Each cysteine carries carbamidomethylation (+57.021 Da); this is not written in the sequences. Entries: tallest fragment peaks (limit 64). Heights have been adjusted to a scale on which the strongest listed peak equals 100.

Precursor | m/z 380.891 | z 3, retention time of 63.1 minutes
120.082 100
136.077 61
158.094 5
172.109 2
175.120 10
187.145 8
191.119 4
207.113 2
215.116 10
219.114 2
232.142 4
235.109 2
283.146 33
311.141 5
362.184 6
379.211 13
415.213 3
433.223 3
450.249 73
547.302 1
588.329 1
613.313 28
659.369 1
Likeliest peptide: TLLGPAHLYR (probable)
PTMs: none; Intensity explained: 23%; Bond coverage: 3 of 9; Protein's organism: Bombyx mori; Neutral mass: 1139.651 Da
Annotation: 136.077 [Imm-Y] | 158.094 [y1-NH3] | 175.120 [y1] | 187.145 [a2] | 588.329 [y4] | 659.369 [y5]

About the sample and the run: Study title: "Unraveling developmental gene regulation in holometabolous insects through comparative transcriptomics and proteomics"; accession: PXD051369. Origin (species): Bombyx mori. Conditions of this sample: material: whole animal; time: egg, freshly laid (white); stage: egg. The proteins had been digested by trypsin. Instrument = Orbitrap Exploris 480; fragmentation = HCD.